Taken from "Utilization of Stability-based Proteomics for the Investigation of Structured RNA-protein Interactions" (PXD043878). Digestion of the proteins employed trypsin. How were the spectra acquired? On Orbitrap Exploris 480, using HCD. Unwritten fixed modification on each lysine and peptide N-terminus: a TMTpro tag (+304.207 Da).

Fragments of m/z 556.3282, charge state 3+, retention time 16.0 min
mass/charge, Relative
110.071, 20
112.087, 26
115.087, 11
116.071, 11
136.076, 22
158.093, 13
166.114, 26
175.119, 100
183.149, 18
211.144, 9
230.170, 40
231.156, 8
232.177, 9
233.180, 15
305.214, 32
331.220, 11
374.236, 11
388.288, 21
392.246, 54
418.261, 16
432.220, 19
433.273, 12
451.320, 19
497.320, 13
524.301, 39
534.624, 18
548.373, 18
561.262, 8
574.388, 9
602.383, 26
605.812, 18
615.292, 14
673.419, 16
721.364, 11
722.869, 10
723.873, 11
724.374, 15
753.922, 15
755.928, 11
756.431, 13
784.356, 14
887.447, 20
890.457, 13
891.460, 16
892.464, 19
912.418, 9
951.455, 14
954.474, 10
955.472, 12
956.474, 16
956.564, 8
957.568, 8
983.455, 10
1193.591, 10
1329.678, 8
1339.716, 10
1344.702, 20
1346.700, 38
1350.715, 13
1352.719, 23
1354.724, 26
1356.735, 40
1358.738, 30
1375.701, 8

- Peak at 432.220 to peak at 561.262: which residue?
  The match is glutamate (E): gap 129.042, residue mass 129.043.

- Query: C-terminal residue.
  Arginine, i.e. R.

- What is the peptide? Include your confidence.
  QQKIEQER
Match confidence: 0.98

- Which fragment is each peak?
  immonium R-NH3 (112.087), y1-NH3 (158.093), y1 (175.119), cleaved tag (305.214), y3 (432.220), b1 (433.273), b3++ (497.320), y4 (561.262)

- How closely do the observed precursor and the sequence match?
  We calculate m/z 556.3292, so the error is -1.9 ppm.

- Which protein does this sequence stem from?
  SWI/SNF-related matrix-associated actin-dependent regulator of chromatin subfamily A member 2 (SMARCA2, P51531), residues 435 to 442; number of other genes with the same peptide: 1.

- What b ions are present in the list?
  b1 and b3.